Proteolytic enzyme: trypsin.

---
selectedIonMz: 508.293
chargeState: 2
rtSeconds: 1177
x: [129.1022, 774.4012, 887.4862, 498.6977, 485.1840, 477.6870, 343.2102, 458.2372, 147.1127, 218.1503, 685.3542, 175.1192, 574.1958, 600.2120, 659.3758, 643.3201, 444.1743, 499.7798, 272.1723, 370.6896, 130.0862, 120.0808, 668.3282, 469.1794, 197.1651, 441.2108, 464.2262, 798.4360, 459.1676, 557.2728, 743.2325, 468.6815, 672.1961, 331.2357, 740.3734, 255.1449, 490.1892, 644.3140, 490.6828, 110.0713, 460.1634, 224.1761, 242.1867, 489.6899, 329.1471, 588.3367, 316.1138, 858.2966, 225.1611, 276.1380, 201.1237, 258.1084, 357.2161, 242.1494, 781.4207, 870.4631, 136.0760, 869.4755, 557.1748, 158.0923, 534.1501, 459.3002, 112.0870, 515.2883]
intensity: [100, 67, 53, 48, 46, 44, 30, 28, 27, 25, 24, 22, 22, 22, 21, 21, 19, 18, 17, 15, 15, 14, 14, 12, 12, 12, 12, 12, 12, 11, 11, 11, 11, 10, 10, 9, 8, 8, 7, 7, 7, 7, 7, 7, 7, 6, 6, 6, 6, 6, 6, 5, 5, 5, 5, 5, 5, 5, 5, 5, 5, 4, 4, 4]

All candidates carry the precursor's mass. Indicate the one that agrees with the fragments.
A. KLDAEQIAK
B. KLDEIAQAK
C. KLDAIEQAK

(A)
b and y ions matched to peaks: 12 for A, 9 for B and 10 for C.

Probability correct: 0.99
Peak labels:
| m/z | ion |
|---|---|
| 129.1022 | y1-H2O |
| 774.4012 | y7 |
| 887.4862 | y8 |
| 147.1127 | y1 |
| 218.1503 | y2 |
| 685.3542 | b6 |
| 659.3758 | y6 |
| 444.1743 | DAEQ internal |
| 499.7798 | parent-NH3++ |
| 130.0862 | y1-NH3 |
| 668.3282 | b6-NH3 |
| 798.4360 | b7 |
| 331.2357 | y3 |
| 224.1761 | b2-H2O |
| 242.1867 | b2 |
| 329.1471 | AEQ internal |
| 588.3367 | y5 |
| 316.1138 | DAE internal |
| 225.1611 | b2-NH3 |
| 201.1237 | y2-NH3 |
| 357.2161 | b3 |
| 870.4631 | y8-NH3 |
| 869.4755 | b8 |